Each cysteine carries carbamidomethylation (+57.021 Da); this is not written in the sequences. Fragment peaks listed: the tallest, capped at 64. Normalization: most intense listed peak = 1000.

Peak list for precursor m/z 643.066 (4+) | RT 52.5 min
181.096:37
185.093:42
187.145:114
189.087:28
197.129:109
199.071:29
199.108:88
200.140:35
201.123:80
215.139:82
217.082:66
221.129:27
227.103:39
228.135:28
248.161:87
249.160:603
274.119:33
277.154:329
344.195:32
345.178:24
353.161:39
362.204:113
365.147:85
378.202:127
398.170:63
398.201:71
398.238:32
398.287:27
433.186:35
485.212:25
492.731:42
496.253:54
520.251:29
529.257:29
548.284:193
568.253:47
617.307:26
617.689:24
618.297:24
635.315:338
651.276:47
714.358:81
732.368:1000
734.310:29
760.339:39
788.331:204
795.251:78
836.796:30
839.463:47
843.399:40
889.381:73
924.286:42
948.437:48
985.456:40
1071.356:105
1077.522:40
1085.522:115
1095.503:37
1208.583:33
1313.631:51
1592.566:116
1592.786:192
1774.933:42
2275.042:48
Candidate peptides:
1. YLTPEEASHHPVLFSEPSWNTK | 0.90
PTMs: none | Chemical formula: C118H169N29O36 | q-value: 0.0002 | Protein match: Actin-like protein 6, acl6 (G4LXV8) | Taxon: Schistosoma mansoni | Observed mass: 2568.235 Da
Annotation: 732.368 y6, 249.160 a2, 635.315 y5, 277.154 b2, 548.284 y4, 378.202 b3, 187.145 int. LT-CO, 362.204 y3, 197.129 int. PV, 199.108 int. TP, 248.161 y2, 215.139 int. LT, 714.358 y6-H2O, 217.082 int. SE, 948.437 y8, 651.276 int. PEEASH, 185.093 int. PS, 843.399 y7-H2O, 227.103 int. PE, 1095.503 y9, 181.096 int. TP-H2O, 1208.583 y10, 274.119 int. SW, 344.195 y3-H2O, 199.071 int. SE-H2O, 189.087 int. SE-CO, 617.307 y5-H2O, 485.212 int. PSWN, 618.297 y5-NH3, 345.178 y3-NH3

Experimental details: Sample origin: Schistosoma mansoni. Recorded for this sample: material: esophageal fragment; time: adult, 45 days after mouse infection. The protein sample was treated with trypsin for digestion.